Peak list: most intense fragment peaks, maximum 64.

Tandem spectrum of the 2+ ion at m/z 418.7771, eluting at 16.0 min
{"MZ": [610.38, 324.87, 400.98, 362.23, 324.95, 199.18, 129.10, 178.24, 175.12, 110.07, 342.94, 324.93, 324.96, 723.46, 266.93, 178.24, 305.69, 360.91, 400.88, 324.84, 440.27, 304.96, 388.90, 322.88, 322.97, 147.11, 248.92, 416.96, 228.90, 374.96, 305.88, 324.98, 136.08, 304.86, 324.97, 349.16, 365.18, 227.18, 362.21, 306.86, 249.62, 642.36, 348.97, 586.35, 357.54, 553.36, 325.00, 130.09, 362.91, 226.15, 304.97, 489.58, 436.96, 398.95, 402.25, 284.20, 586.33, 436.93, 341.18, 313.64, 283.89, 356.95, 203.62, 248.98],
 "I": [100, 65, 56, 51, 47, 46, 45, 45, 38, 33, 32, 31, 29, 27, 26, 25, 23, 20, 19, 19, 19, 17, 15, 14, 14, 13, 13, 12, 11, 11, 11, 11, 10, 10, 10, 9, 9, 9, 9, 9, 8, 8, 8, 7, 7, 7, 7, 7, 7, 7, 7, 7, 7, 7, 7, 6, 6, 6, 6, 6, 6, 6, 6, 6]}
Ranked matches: {"ILGIHKR": "fairly high"}
Modifications: none
Chemical formula: C38H69N13O8
Theoretical neutral mass: 835.5392 Da
Matched intensity: 31%
Backbone bonds with an ion: 5 of 6
Protein: Protein PALS2 (PALS2, Q9NZW5)
Protein's organism: Homo sapiens
Precursor neutral mass: 835.540 Da
Residues whose order the peaks leave open: H5-K6
Ions assigned: 610.38 y_5, 362.23 y_6^2+, 199.18 a_2, 175.12 y_1, 110.07 Imm-H, 723.46 y_6, 305.69 y_5^2+, 440.27 y_3, 227.18 b_2, 553.36 y_4, 284.20 b_3

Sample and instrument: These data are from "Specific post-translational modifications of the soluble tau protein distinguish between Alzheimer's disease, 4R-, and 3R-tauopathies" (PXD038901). Species: Homo sapiens. The study asks whether post-translational modifications of soluble and aggregated tau distinguish Alzheimer's disease, 4R-tauopathies and 3R-tauopathies. Post mortem cortex from Alzheimer's disease, corticobasal degeneration, Pick's disease, frontotemporal lobar degeneration and non-demented control donors was split into sarkosyl-soluble and sarkosyl-insoluble fractions. These were analysed by untargeted and targeted LC-MS/MS. Sample details: material: post mortem brain cortex. The peptides come from proteins digested with trypsin. The instrument was Orbitrap Fusion Lumos, and the fragmentation method was HCD.